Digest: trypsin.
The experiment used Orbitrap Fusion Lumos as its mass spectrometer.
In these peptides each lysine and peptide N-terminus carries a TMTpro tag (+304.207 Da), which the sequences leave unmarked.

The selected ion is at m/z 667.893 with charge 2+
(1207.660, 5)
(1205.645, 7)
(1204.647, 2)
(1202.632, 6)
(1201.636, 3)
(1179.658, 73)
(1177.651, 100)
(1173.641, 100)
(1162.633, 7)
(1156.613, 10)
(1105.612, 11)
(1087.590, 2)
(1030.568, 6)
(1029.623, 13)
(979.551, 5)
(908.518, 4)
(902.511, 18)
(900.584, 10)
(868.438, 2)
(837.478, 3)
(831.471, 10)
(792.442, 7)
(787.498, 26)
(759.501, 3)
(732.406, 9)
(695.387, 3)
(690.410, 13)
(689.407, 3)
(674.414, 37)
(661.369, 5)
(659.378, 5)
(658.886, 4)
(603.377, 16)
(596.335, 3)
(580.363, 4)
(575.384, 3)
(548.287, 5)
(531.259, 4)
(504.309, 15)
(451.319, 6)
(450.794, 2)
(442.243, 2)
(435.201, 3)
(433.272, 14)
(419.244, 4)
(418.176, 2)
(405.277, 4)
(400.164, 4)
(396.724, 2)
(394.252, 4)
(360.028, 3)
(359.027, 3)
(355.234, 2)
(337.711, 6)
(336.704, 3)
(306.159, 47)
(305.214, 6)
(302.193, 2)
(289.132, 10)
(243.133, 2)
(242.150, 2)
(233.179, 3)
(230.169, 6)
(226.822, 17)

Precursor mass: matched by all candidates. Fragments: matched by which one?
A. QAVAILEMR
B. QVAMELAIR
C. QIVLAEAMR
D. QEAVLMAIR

Which one? A, QAVAILEMR. How many b and y ions match? 14 for A, 4 for B, 4 for C and 2 for D.

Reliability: very strong
Fragment annotation: 306.159 y2 | 674.414 b4 | 787.498 b5 | 902.511 y8 | 603.377 b3 | 504.309 b2 | 433.272 b1 | 1029.623 b7 | 831.471 y7 | 900.584 b6 | 289.132 y2-NH3 | 732.406 y6 | 305.214 intact tag | 659.378 prec-NH3^2 | 548.287 y4 | 661.369 y5 | 405.277 a1 | 658.886 prec-H2O^2 | 531.259 y4-NH3 | 575.384 a3 | 435.201 y3 | 759.501 a5 | 418.176 y3-NH3 | 355.234 int AVAI | 242.150 int AVA
Probable second peptide in the scan: LGSQFAAMTPDEK, 3+, precursor 668.36. Ions: 451.319 y1 | 580.363 y2 | 690.410 b4 | 695.387 y3 | 792.442 y4 | 837.478 b5 | 908.518 b6 | 979.551 b7